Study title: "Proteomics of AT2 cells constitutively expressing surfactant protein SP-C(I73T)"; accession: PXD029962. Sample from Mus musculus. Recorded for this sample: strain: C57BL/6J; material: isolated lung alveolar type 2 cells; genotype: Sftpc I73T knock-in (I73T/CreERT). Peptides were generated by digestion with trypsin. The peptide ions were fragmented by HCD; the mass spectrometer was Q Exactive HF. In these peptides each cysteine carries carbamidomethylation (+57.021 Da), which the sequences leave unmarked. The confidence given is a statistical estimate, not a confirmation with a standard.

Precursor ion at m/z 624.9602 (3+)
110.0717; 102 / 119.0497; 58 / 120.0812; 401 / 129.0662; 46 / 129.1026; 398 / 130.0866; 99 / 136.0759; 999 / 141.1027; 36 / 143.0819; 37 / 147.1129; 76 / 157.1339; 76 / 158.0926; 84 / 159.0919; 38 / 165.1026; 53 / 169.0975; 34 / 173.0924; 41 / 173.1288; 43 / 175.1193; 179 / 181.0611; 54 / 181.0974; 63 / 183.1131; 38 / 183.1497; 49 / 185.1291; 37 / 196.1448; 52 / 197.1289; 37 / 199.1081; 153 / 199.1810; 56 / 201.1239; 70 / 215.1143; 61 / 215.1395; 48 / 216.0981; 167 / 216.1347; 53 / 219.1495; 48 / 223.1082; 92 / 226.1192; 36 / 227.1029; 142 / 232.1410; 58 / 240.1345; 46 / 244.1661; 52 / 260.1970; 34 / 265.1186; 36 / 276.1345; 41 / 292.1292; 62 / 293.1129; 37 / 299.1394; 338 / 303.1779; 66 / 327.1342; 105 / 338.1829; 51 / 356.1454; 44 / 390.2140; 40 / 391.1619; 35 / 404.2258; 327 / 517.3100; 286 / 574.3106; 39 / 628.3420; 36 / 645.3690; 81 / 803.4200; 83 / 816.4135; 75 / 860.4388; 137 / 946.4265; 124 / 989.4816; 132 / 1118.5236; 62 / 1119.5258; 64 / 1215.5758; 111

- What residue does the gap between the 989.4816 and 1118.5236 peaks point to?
  It works out to 129.0420, which fits glutamate (E) (residue mass 129.0426).

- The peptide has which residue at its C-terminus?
  Arginine, R.

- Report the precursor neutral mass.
  Result 1871.859 Da; calc: (m/z − 1.00728) × 3.

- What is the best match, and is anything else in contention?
  YYLSMPEEGGATHVYR - very strong, 99%

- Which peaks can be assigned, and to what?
  136.0759 is imm. Y | 299.1394 is a2+ | 175.1193 is y1+ | 860.4388 is y8+ | 989.4816 is y9+ | 1215.5758 is y11+ | 327.1342 is b2+ | 110.0717 is imm. H | 158.0926 is y1-NH3+ | 803.4200 is y7+ | 1119.5258 is y10+ isotope | 1118.5236 is y10+ | 338.1829 is y2+ | 356.1454 is PEE internal | 574.3106 is y4+

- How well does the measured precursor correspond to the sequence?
  The m/z calculates to 624.9577, so the error is +4.0 ppm.

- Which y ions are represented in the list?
  y1, y2, y4, y7, y8, y9, y10 and y11.